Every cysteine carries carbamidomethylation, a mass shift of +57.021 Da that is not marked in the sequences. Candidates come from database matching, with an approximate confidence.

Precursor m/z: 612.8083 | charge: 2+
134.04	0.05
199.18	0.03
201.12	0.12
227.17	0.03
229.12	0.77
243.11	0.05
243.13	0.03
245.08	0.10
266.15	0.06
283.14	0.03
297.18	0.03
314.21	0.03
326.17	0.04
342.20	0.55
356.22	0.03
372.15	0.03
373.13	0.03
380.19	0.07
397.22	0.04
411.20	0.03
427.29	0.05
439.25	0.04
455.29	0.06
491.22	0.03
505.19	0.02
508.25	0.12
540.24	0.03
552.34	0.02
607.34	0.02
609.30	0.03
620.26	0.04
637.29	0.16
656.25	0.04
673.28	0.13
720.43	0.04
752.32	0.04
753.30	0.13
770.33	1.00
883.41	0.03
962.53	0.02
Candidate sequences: {"VEILPPANQED": "99%"}
Explained intensity: 94%
From protein: Nucleoplasmin-2 (NPM2, Q86SE8)
Species: Homo sapiens
Fragment assignments:
y1: 134.04
y4: 505.19
y6: 673.28
y7: 770.33
y8: 883.41
b2: 229.12
b3: 342.20
b4: 455.29
b5: 552.34
b7: 720.43
b9: 962.53
y2-18: 245.08
y3-18: 373.13
y6-17: 656.25
y7-18: 752.32
y7-17: 753.30
a2: 201.12
a3: 314.21
a4: 427.29
int IL-28: 199.18
int IL: 227.17
int NQ: 243.11
int EI: 243.13
int PPA: 266.15
int PAN: 283.14
int EIL: 356.22
int NQE: 372.15
int PPAN: 380.19
int PANQ: 411.20
int PPANQ: 508.25
int PANQE: 540.24
int PPANQE: 637.29

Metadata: The sample derives from Homo sapiens. Ions fragmented via HCD.